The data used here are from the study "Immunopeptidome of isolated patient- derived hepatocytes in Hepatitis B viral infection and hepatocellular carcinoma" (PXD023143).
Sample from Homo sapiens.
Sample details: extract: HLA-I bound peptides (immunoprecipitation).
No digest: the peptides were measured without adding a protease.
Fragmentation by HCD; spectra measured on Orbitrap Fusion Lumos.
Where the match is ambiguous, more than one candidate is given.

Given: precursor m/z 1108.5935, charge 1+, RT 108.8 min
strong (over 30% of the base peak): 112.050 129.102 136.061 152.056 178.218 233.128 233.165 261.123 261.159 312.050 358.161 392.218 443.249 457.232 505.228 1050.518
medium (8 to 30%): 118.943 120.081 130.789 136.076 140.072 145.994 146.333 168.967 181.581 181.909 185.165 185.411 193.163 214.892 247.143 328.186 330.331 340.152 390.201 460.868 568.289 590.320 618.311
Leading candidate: FLEDLVPYL (near certain, 99%)
Formula: C55H81N9O15
Theoretical neutral mass: 1107.5852 Da
Precursor error: +0.9 ppm
Matched intensity: 40%
Cleavages seen: 5 of 8
Protein match: Conserved oligomeric Golgi complex subunit 8 (COG8, Q96MW5)
Measured neutral mass: 1107.586 Da
Order not fixed by the main ion series: F1-L2, P7-L9
Marked peaks:
- 120.081: imm. F
- 136.076: imm. Y
- 233.165: a2
- 261.159: b2
- 328.186: internal DLV
- 340.152: internal LED-H2O
- 358.161: internal LED
- 390.201: b3
- 392.218: y3
- 457.232: internal EDLV
- 505.228: b4
- 590.320: a5
- 618.311: b5